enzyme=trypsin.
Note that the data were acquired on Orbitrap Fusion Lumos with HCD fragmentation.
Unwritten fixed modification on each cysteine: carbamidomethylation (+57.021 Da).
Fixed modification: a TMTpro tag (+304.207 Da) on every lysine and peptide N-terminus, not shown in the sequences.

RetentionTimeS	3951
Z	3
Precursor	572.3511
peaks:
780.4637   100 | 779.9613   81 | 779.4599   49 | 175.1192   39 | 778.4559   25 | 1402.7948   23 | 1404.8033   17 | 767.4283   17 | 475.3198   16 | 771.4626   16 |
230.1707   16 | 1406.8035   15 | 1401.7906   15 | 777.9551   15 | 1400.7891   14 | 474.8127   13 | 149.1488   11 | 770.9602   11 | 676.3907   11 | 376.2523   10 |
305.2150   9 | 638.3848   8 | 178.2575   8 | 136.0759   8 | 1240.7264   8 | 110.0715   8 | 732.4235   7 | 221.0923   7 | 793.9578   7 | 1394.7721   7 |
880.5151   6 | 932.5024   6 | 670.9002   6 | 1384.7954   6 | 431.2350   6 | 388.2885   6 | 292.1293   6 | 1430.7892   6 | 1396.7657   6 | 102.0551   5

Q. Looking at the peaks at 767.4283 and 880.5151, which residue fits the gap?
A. The gap comes to 113.0868. The residue that fits is leucine or isoleucine (L/I), residue mass 113.0841.

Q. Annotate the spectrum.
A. 175.1192 (y1), 474.8127 (y5^2), 1240.7264 (y7), 376.2523 (b1), 475.3198 (b2), 638.3848 (b3), 767.4283 (b4), 880.5151 (b5), 770.9602 (b8^2), 102.0551 (immonium E), 136.0759 (immonium Y), 305.2150 (intact tag), 771.4626 (b8^2 isotope)

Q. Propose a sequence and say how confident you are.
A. AVYELLKDR 99%

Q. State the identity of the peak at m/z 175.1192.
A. Identity of m/z 175.1192: y1 - the last residue (R), charge 1+.

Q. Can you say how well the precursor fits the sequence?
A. The expected m/z is 572.3498, making the error +2.3 ppm.

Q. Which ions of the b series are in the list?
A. b1, b2, b3, b4, b5 and b8.

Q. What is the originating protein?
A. Podocalyxin (Podxl, Q9R0M4), residues 368 to 376.